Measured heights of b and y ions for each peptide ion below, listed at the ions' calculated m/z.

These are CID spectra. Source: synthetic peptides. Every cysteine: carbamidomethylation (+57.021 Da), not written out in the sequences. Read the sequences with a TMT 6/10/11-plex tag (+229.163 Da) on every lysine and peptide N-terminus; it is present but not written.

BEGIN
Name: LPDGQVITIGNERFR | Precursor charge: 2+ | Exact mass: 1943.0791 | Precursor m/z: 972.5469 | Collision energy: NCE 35
> '1769.975' '3' b14
> '1622.906' '1' b13
> '1601.839' '5' y14
> '1466.805' '5' b12
> '1389.760' '51' y12
> '1337.763' '2' b11
> '1204.680' '2' y10
> '1166.698' '3' b9
> '1105.611' '3' y9
> '1053.614' '4' b8
> '992.527' '4' y8
> '952.567' '6' b7
> '891.480' '4' y7
> '885.491' '10' b14++
> '839.482' '7' b6
> '811.957' '3' b13++
> '801.423' '22' y14++
> '778.395' '5' y6
> '752.897' '1' y13++
> '740.414' '4' b5
> '695.383' '100' y12++
> '612.355' '2' b4
> '607.331' '1' y4
> '602.844' '1' y10++
> '555.334' '61' b3
> '496.767' '1' y8++
> '478.288' '6' y3
> '440.307' '2' b2
> '343.254' '15' b1
> '322.187' '3' y2
END

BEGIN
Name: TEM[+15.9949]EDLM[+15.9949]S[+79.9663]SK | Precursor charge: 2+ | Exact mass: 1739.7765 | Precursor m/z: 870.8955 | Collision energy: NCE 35
> '1410.573' '2' y9
> '1365.515' '1' b9
> '1281.531' '12' y8
> '1134.495' '3' y7
> '1111.485' '11' b7
> '1005.453' '15' y6
> '964.449' '19' b6
> '890.426' '47' y5
> '851.365' '100' b5
> '777.342' '7' y4
> '736.339' '32' b4
> '705.790' '3' y9++
> '641.269' '2' y8++
> '630.306' '8' y3
> '607.296' '8' b3
> '463.308' '83' y2
> '460.260' '33' b2
> '445.716' '4' y5++
> '376.276' '22' y1
> '331.218' '6' b1
END

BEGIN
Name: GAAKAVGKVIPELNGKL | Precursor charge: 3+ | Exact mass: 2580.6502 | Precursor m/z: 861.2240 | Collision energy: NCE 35
> '1583.061' '2' b10
> '1469.977' '1' b9
> '1211.756' '10' y9
> '1148.240' '4' y16++
> '1112.688' '14' y8
> '1077.203' '3' y14++
> '1047.156' '3' b15++
> '1018.645' '3' b14++
> '1013.651' '2' b7
> '999.604' '64' y7
> '961.624' '6' b13++
> '956.629' '5' b6
> '905.082' '13' b12++
> '902.551' '3' y6
> '898.574' '2' y13++
> '840.561' '10' b11++
> '813.521' '8' y11++
> '792.034' '100' b10++
> '786.524' '12' b4
> '785.011' '6' y10++
> '773.508' '14' y5
> '735.492' '68' b9++
> '685.958' '37' b8++
> '660.424' '6' y4
> '556.847' '1' y8++
> '546.381' '8' y3
> '500.305' '2' y7++
> '489.360' '3' y2
> '478.818' '3' b6++
> '429.266' '3' b3
> '358.229' '1' b2
END